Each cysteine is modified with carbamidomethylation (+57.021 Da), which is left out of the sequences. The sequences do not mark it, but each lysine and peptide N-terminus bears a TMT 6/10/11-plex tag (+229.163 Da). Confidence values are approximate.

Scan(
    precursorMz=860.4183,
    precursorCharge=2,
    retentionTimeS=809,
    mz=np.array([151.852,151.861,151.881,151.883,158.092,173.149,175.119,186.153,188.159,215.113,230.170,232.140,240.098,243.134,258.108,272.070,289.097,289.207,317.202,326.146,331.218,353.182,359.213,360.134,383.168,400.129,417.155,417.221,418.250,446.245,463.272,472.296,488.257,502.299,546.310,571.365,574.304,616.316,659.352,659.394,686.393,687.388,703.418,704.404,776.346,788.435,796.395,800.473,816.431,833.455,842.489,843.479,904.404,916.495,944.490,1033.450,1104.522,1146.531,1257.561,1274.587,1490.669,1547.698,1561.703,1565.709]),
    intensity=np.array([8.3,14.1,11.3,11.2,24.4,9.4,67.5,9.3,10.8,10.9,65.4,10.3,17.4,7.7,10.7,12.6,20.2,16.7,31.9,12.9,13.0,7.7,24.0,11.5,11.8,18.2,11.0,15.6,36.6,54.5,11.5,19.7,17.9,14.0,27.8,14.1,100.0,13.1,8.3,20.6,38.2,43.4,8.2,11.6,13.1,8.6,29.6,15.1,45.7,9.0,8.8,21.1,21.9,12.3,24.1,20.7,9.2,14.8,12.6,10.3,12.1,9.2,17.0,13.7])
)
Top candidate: SEQIEQCQAGQGR
How sure: high, 99%
Chemical formula: C65[13C]4H115N22[15N]O26S
Backbone bonds with an ion: 11 of 12
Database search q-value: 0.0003
Stretches of unproven order: G10-Q11
Fragment matches:
m/z 175.12: y1
m/z 232.14: y2
m/z 417.22: y4
m/z 488.26: y5
m/z 616.32: y6
m/z 776.35: y7
m/z 904.40: y8
m/z 1033.45: y9
m/z 1146.53: y10
m/z 1274.59: y11
m/z 317.20: b1
m/z 446.25: b2
m/z 574.30: b3
m/z 687.39: b4
m/z 816.43: b5
m/z 944.49: b6
m/z 1104.52: b7
m/z 158.09: y1-NH3
m/z 215.11: y2-NH3
m/z 1257.56: y11-NH3
m/z 289.21: a1
m/z 418.25: a2
m/z 546.31: a3
m/z 659.39: a4
m/z 788.44: a5
m/z 916.50: a6
m/z 240.10: int EQ-H2O
m/z 243.13: int IE
m/z 258.11: int EQ
m/z 289.10: int QC
m/z 360.13: int CQA
m/z 417.16: int QCQ
m/z 230.17: cleaved tag

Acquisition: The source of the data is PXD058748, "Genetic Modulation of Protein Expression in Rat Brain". Species sampled: Rattus norvegicus. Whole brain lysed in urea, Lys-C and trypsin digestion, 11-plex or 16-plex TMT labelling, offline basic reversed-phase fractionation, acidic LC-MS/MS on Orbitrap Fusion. Sample conditions: material: whole brain. Proteins were proteolysed with trypsin. The instrument in this experiment was Orbitrap Fusion; ions were fragmented by HCD.